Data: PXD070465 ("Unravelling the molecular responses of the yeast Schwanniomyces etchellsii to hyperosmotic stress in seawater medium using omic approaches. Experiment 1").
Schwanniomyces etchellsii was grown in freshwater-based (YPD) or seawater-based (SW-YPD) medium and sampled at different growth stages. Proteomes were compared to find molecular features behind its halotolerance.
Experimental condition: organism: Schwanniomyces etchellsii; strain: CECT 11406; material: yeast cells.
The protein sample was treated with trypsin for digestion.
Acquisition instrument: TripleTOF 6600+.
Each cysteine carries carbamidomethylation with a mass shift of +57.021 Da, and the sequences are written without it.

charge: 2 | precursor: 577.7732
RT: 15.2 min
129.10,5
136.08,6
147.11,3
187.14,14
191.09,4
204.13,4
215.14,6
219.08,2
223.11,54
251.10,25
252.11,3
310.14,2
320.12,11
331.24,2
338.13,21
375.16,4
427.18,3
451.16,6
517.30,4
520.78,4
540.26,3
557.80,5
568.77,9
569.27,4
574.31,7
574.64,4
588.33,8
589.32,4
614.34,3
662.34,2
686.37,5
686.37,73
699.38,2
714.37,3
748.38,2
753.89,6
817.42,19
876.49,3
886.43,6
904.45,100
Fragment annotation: 331.24: y3 +AIK, 589.32: y5 +EE, 686.37: y6 +P, 817.42: y7 +M, 904.45: y8 +S, 251.10: b2 +SY, 338.13: b3 +S, 129.10: y1-H2O, 886.43: y8-H2O, 320.12: b3-H2O, 451.16: b4-H2O, 223.11: a2, 310.14: a3, 568.77: precursor-H2O++, 569.27: precursor-NH3++, 191.09: SM-CO internal, 219.08: SM internal, 136.08: immonium Y
Peptide call: SYSMPEEAIK
Assignment confidence: confident, 99%
Modified residues: none; Precursor error: -0.6 ppm; Matched intensity: 79%; Bond coverage: 5 of 9; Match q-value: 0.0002; Residues whose order the peaks leave open: S1-Y2, A8-K10